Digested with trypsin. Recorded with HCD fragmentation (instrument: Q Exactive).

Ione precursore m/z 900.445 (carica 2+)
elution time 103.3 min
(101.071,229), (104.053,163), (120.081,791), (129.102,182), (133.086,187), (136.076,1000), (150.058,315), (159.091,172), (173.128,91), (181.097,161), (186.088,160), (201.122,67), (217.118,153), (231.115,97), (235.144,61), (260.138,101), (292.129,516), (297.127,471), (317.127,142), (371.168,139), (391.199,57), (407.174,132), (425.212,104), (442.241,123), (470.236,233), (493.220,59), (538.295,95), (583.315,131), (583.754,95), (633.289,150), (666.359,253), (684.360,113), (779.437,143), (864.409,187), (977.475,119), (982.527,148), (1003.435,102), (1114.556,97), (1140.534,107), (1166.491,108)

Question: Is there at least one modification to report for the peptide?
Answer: No, nothing to report.

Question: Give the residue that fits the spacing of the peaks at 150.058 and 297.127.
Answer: The spacing comes out at 147.069. That corresponds to phenylalanine (F), residue mass 147.068.

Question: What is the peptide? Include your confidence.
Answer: AGGGQVLTIGQMVYQFM
Match probability: 0.99

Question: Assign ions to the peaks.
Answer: 101.071 is a2+, 104.053 is M immonium, 120.081 is F immonium, 136.076 is Y immonium, 150.058 is y1+, 186.088 is b3+, 231.115 is MV internal, 292.129 is YQ internal, 297.127 is y2+, 317.127 is GQM internal, 371.168 is b5+, 391.199 is VYQ internal, 407.174 is y3-H2O+, 442.241 is a6+, 470.236 is b6+, 583.315 is b7+, 666.359 is b8-H2O+, 684.360 is b8+, 779.437 is b9-H2O+, 982.527 is b11+, 1003.435 is y8+

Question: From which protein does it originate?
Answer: Pre-mRNA-splicing factor 38 (CG1622, Q8MR43), residues 169 to 185; it is shared, with other genes numbering 1.

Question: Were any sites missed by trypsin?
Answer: Count: 0.

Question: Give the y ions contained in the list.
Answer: y1, y2 and y8.

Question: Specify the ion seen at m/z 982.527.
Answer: The m/z 982.527 peak is b11+, meaning the first 11 residues (AGGGQVLTIGQ), charge 1+.